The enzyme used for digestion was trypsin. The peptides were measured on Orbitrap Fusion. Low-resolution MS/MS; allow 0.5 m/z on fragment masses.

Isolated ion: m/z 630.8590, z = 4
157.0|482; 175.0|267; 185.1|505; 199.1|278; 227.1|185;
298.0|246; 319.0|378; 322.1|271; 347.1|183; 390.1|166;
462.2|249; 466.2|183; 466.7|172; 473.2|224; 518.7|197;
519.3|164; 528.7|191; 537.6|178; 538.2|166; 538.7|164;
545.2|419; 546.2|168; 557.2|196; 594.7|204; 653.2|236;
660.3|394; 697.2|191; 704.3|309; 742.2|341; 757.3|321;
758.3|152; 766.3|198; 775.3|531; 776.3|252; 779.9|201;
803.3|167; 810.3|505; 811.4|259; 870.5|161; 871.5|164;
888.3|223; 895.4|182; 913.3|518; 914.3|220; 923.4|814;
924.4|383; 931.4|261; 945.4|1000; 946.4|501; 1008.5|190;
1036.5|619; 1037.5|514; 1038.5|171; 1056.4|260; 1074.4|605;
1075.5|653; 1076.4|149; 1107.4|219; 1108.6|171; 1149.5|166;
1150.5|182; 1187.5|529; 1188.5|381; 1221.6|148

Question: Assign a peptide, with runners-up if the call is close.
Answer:
1. LAILQDRPSILILEGLDDQNKR (confidence 99%)

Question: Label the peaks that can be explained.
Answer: 175.0 -> y1 | 545.2 -> y4 | 660.3 -> y5 | 775.3 -> y6 | 888.3 -> y7 | 945.4 -> y8 | 473.2 -> y8^2 | 1074.4 -> y9 | 1187.5 -> y10 | 704.3 -> y18^3 | 803.3 -> y21^3 | 185.1 -> b2 | 298.0 -> b3 | 810.3 -> b7 | 1107.4 -> b10 | 931.4 -> b17^2 | 757.3 -> y6-18 | 157.0 -> a2 or y1-18 | 546.2 -> y4 13C | 776.3 -> y6 13C | 811.4 -> b7 13C | 946.4 -> y8 13C | 1108.6 -> b10 13C | 1188.5 -> y10 13C

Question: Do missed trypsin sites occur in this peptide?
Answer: 1 skipped, after K21.

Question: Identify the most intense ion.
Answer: Peak at m/z 945.4, assigned y8: the last 8 residues (GLDDQNKR), charge 1+.

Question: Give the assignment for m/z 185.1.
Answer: The peak at m/z 185.1 belongs to b2, i.e. the first 2 residues (LA), charge 1+.

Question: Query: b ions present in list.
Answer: b2, b3, b7, b10 and b17.